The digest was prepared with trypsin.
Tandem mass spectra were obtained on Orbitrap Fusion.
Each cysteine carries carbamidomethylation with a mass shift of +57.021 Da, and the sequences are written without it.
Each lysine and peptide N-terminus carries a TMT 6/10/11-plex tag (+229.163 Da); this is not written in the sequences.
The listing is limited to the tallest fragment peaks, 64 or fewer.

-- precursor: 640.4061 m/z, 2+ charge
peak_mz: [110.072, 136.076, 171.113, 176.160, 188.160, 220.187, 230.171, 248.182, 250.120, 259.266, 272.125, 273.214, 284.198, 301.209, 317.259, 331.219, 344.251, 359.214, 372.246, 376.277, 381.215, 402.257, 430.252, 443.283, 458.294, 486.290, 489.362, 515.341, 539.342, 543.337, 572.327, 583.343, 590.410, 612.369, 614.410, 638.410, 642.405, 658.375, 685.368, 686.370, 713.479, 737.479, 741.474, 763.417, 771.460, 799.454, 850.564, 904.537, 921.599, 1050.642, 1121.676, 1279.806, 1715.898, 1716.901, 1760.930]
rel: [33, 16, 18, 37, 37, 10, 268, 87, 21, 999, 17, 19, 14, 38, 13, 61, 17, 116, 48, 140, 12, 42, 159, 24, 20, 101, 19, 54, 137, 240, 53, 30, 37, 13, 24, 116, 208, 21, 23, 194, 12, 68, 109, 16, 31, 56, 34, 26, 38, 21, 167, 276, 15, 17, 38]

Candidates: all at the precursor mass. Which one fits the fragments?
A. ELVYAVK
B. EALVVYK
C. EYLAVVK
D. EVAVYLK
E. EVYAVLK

EALVVYK, labeled B. Count of matched b and y ions: 4 for A, 12 for B, 4 for C, 5 for D and 5 for E.

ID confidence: 99%
Interpreted peaks:
m/z 136.076: immonium Y
m/z 230.171: cleaved tag
m/z 284.198: int(ALV)
m/z 331.219: a(1)
m/z 359.214: b(1)
m/z 376.277: y(1)
m/z 402.257: a(2)
m/z 430.252: b(2)
m/z 515.341: a(3)
m/z 539.342: y(2)
m/z 543.337: b(3)
m/z 614.410: a(4)
m/z 638.410: y(3)
m/z 642.405: b(4)
m/z 713.479: a(5)
m/z 737.479: y(4)
m/z 741.474: b(5)
m/z 850.564: y(5)
m/z 904.537: b(6)
m/z 921.599: y(6)
m/z 1279.806: precursor